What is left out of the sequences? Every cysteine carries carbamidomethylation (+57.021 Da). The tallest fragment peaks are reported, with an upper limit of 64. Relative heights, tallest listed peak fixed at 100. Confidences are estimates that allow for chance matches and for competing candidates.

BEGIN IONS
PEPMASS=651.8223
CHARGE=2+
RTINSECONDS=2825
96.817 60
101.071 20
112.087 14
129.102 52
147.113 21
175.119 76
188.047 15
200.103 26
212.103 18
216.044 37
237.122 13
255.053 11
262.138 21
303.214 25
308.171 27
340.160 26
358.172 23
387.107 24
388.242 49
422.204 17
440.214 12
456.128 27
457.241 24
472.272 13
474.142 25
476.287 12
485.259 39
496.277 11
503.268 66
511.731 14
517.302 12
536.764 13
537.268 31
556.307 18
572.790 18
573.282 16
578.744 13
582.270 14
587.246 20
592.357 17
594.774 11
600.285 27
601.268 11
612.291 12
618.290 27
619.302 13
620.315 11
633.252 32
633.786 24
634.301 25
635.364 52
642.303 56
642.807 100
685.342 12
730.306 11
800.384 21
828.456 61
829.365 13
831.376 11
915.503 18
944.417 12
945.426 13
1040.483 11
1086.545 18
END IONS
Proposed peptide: GTAQVVEN[+0.9840]DGRR
Estimated probability: 0.99
Calculated monoisotopic mass: 1301.6324 Da
Matched intensity: 34%
Bonds covered: 9 of 11
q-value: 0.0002
Precursor neutral mass: 1301.630 Da
Stretches of unproven order: G1-T2, G10-R11
Interpreted peaks:
y1: 175.119
y3: 388.242
y4: 503.268
y5: 618.290
y9^2: 537.268
y10^2: 572.790
b4: 358.172
b5: 457.241
b6: 556.307
b7: 685.342
b8: 800.384
y4-H2O: 485.259
y5-H2O: 600.285
y5-NH3: 601.268
y6-NH3: 730.306
b3-H2O: 212.103
b4-H2O: 340.160
b5-NH3: 440.214
immonium Q: 101.071
immonium R-NH3: 112.087

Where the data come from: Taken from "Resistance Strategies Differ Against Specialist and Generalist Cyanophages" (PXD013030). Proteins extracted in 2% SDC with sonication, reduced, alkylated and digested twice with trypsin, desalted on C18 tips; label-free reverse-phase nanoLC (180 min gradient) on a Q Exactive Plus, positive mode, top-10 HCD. Experimental condition: organism: Synechococcus; treatment: uninfected. The sample was digested using trypsin. Fragmentation used: HCD.